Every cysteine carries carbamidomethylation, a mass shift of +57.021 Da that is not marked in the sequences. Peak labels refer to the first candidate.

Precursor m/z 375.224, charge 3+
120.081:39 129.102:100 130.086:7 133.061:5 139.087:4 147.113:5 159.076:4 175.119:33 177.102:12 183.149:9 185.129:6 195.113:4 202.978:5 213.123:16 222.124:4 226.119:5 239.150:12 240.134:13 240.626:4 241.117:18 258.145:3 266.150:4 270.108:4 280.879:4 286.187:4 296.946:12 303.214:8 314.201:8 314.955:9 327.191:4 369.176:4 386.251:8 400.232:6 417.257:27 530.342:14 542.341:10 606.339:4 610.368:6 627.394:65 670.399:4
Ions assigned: 175.119 -> y1 +R | 303.214 -> y2 +K | 417.257 -> y3 +N | 530.342 -> y4 +I | 627.394 -> y5 +P | 314.201 -> y5^2+ | 241.117 -> b2 +(+26.02)-VD | 369.176 -> b3 +Q | 286.187 -> y2-NH3 | 400.232 -> y3-NH3 | 610.368 -> y5-NH3 | 240.134 -> b4-H2O^2+ | 240.626 -> b4-NH3^2+ | 213.123 -> a2
Shortlist:
  (+26.02)-VDQKPINKR (fairly confident, 90%)
Calculated mass: 1122.6509 Da
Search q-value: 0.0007
From protein: Carbon starvation protein CstA, putative (TDE_0012, Q73RS3)
Protein positions: 355-363
Taxon: Treponema denticola
Precursor neutral mass: 1122.650 Da
Order not shown by the fragments: V1-D2

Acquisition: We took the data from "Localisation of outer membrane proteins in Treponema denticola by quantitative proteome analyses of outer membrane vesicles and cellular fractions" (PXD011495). organism=Treponema denticola ATCC 35405. Peptides were generated by digestion with trypsin. Data were collected on Q Exactive.